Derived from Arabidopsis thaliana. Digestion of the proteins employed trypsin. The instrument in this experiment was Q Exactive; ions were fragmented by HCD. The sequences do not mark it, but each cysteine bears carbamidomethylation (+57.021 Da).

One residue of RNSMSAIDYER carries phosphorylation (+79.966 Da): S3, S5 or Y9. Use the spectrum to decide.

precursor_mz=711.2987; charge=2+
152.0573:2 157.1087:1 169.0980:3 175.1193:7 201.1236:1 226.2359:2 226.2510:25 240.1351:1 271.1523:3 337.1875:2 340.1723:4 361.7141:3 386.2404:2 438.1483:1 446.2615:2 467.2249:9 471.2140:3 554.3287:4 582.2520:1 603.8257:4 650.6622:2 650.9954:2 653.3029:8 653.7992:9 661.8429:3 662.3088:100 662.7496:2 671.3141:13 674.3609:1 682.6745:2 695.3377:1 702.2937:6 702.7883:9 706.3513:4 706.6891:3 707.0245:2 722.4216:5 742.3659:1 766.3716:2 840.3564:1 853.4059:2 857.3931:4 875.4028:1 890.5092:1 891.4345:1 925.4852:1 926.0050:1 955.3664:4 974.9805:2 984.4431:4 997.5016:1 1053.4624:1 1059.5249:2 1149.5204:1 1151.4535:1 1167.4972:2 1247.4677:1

Position of the modification: S3. Written out: RNS[Phospho]MSAIDYER. The fragment evidence, b(3) at 438.1483, y(7) at 853.4059 and y(8) at 984.4431, agrees with S3 but not with S5. Evidence: y(3) at 467.2249, b(8) at 955.3664 and y(8) at 984.4431. Fits S3. Does not fit Y9.

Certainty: 99%
Interpreted peaks:
| m/z | ion |
|---|---|
| 157.1087 | y(1)-H2O |
| 175.1193 | y(1) |
| 271.1523 | b(2) |
| 340.1723 | b(3)-H3PO4 |
| 438.1483 | b(3) |
| 467.2249 | y(3) |
| 471.2140 | b(4)-H3PO4 |
| 582.2520 | y(4) |
| 662.3088 | prec-H3PO4^2 |
| 695.3377 | y(5) |
| 702.2937 | prec-H2O^2 |
| 702.7883 | prec-NH3^2 |
| 742.3659 | b(7)-H3PO4 |
| 766.3716 | y(6) |
| 840.3564 | b(7) |
| 853.4059 | y(7) |
| 857.3931 | b(8)-H3PO4 |
| 955.3664 | b(8) |
| 984.4431 | y(8) |
| 1053.4624 | y(9)-H3PO4 |
| 1149.5204 | b(10)-H3PO4 |
| 1151.4535 | y(9) |
| 1167.4972 | y(10)-H3PO4 |
| 1247.4677 | b(10) |